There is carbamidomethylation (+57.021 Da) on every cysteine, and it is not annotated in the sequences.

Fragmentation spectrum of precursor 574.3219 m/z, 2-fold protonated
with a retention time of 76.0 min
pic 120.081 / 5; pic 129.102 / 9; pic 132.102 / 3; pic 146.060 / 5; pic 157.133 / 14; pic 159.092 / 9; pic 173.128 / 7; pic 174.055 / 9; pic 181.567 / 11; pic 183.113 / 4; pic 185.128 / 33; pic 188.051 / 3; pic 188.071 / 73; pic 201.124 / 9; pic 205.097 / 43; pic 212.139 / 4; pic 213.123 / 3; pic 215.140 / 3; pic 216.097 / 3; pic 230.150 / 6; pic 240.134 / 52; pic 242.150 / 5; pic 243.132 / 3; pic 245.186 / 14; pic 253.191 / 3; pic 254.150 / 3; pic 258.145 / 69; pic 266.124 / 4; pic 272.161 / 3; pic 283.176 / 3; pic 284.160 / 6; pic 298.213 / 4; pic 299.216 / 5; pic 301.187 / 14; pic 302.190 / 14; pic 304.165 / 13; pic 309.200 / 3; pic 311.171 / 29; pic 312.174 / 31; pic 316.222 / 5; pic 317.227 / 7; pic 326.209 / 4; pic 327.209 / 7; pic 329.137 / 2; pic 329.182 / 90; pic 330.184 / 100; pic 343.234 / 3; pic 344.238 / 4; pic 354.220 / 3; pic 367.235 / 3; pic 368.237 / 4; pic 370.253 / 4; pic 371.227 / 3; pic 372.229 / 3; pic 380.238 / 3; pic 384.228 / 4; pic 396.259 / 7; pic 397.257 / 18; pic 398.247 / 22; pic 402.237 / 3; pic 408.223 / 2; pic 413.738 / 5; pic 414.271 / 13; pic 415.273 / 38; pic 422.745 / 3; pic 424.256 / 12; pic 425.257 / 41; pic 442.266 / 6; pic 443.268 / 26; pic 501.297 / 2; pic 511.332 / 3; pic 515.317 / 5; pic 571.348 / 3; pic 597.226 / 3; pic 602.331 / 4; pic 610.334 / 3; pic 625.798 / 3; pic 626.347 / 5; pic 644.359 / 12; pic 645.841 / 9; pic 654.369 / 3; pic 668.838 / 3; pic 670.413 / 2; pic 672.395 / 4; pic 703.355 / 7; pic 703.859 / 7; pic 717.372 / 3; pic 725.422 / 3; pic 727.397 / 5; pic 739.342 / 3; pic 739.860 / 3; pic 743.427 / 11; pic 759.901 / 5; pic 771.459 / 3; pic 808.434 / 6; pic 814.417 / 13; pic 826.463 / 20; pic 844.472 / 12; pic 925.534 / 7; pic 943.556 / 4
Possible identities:
  ATKTLEVTVW, 0.99
Mods: none
Formula: C53H86N12O16
Explained intensity: 16%
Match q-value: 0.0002
Source protein: Double C2-like domain-containing protein alpha (DOC2A, Q14183)
Precursor neutral mass: 1146.629 Da
Order not fixed by the main ion series: A1-K3
Fragment annotation: Imm-W at 159.09 | y1 at 205.10 | b3-H2O at 283.18 | b3-NH3 at 284.16 | b3 at 301.19 | y2 at 304.17 | b4-H2O at 384.23 | b4 at 402.24 | b8-H2O++ at 413.74 | b8++ at 422.75 | b5 at 515.32 | b6-H2O at 626.35 | b6 at 644.36 | b7-H2O at 725.42 | b7 at 743.43 | b8-H2O at 826.46 | b8 at 844.47 | b9-H2O at 925.53 | b9 at 943.56

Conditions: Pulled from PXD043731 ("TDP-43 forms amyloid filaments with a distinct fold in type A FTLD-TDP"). The material is from Homo sapiens. Peptides were produced with chymotrypsin as the protease. The instrument in this experiment was Orbitrap Eclipse; ions were fragmented by HCD.